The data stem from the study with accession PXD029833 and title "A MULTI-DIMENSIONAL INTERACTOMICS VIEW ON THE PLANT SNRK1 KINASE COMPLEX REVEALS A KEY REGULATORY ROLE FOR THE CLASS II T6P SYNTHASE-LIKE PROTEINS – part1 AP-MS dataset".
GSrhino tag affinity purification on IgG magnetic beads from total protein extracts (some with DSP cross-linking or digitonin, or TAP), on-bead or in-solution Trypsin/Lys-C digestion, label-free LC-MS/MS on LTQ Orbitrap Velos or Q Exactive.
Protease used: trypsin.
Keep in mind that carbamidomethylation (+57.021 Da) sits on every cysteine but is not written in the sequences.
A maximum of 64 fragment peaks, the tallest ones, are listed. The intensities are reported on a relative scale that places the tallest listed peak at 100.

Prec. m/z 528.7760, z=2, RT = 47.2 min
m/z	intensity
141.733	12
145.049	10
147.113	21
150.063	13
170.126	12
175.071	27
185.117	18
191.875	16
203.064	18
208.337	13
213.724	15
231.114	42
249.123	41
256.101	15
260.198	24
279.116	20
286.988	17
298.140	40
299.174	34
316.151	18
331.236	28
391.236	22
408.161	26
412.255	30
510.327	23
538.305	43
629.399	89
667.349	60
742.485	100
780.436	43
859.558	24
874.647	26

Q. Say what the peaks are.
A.
y1 +K 147.113
y2 +L 260.198
y3 +M 391.236
y4 +F 538.305
y5 +E 667.349
y6 +L 780.436
a2 249.123
internal-EFM 408.161

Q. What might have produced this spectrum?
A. EFLEFMLK
Probability: 99%
Runners-up: none close

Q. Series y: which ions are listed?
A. y1, y2, y3, y4, y5 and y6.